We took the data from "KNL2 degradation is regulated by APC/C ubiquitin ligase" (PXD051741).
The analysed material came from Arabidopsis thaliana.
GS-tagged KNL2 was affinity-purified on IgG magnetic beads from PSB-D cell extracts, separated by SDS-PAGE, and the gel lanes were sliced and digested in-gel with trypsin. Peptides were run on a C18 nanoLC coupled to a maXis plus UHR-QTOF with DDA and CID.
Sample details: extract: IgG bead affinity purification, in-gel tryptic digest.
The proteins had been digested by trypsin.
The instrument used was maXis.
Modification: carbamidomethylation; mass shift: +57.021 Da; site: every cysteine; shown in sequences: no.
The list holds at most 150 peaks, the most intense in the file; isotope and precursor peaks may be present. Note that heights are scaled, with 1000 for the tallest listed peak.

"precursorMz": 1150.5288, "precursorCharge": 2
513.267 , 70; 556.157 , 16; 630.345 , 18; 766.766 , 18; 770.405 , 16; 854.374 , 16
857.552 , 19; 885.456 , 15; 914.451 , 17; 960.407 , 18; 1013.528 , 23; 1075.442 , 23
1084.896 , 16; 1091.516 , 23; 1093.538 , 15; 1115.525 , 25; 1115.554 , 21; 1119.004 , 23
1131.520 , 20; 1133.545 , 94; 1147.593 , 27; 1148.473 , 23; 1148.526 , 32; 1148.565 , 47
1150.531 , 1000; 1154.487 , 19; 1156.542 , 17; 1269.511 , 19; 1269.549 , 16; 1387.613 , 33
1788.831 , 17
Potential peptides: {"TPEETSAANSSPVDGSASVPGPDK": "about even, 60%"}
What each peak is: 513.267 [y5]; 770.405 [y8]; 914.451 [y10]; 1075.442 [b11]; 1150.531 [p(2+)]; 1154.487 [b12-18]